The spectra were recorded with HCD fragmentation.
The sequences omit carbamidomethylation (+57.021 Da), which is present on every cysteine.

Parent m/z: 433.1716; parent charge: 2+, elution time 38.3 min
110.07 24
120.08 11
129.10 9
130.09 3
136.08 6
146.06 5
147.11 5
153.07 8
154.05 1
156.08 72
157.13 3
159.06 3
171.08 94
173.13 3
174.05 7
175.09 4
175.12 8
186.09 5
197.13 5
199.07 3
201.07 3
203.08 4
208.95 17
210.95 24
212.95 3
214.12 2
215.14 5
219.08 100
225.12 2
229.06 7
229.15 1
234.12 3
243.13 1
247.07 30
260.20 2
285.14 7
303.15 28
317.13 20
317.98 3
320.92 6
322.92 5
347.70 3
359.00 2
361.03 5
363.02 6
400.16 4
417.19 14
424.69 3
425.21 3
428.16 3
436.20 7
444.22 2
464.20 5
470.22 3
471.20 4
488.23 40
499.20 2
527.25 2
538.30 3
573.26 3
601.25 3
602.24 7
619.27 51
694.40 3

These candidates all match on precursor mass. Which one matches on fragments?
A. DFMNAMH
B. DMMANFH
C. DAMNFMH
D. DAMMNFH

Answer: B (DMMANFH). Ion matches (b and y): 1 for A, 6 for B, 1 for C and 3 for D.

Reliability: very strong
Marked peaks: imm(H) = 110.07, imm(F) = 120.08, y1 = 156.08, internal MA-CO = 175.09, internal AN = 186.09, internal MA = 203.08, a2 = 219.08, b2-H2O = 229.06, b2 = 247.07, y2-H2O = 285.14, y2 = 303.15, internal MAN = 317.13, y3-NH3 = 400.16, y3 = 417.19, internal MANF = 464.20, y4-H2O = 470.22, y4-NH3 = 471.20, y4 = 488.23, y5-NH3 = 602.24, y5 = 619.27